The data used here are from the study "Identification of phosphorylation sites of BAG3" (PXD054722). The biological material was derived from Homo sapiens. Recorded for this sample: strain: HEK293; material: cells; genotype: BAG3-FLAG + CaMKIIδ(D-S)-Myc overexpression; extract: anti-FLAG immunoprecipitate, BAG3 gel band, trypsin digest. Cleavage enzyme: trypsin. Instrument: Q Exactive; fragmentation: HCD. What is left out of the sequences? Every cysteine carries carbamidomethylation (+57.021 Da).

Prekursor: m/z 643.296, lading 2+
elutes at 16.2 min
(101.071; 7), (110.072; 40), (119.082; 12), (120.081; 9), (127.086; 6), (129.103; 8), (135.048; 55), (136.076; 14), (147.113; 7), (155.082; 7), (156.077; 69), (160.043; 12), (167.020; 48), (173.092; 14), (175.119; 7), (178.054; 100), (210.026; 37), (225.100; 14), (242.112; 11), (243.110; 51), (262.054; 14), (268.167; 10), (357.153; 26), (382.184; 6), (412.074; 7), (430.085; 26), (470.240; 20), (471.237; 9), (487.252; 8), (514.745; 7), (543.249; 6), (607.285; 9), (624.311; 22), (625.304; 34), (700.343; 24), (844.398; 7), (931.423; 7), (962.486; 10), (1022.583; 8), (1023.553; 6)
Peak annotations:
156.077 → y1 +H
243.110 → y2 +S
700.343 → y7
844.398 → y9 +GS
931.423 → y10 +S
514.745 → y11++ +P
225.100 → y2-H2O
173.092 → a2
242.112 → int GPS
110.072 → immonium H
120.081 → immonium F
Candidates, best first:
- AEGPSGSPAAAFSH | 0.99
Calculated monoisotopic mass: 1284.5735 Da
Explained intensity: 32%
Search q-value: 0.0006
Protein match: BLOC-2 complex member HPS6 (HPS6, Q86YV9)
Neutral mass: 1284.577 Da